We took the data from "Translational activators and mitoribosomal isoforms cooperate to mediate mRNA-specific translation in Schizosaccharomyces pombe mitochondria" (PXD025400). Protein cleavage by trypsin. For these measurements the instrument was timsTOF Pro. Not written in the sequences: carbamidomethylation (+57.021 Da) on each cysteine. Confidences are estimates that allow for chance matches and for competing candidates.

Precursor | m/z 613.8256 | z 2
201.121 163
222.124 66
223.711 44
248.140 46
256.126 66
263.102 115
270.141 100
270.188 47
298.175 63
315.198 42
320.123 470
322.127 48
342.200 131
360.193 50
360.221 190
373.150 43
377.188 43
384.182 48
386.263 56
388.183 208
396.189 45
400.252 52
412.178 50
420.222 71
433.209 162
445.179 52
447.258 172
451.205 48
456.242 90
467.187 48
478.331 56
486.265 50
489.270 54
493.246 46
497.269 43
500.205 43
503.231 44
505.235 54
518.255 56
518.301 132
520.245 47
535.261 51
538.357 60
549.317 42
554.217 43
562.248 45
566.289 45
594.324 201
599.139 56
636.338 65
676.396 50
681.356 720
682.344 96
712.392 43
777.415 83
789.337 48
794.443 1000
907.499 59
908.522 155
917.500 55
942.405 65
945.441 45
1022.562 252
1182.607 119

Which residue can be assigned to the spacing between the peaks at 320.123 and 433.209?
The residue matching the gap of 113.086 is leucine or isoleucine (L/I), residue mass 113.084.

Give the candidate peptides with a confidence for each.
GFDILSFSNVK
Confidence: 99%

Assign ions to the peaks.
internal FD (263.102) | b3+ (320.123) | internal DIL (342.200) | y3+ (360.221) | b4+ (433.209) | y4+ (447.258) | internal FDIL (489.270) | y5+ (594.324) | y6+ (681.356) | y7-NH3+ (777.415) | y7+ (794.443) | y9+ (1022.562)

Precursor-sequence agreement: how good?
The m/z should be 613.8244 in theory, so the error is +1.9 ppm.

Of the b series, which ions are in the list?
b3 and b4.

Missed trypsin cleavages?
No missed cleavages.

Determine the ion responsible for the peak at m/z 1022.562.
The ion y9+ accounts for m/z 1022.562: the last 9 residues (DILSFSNVK), charge 1+.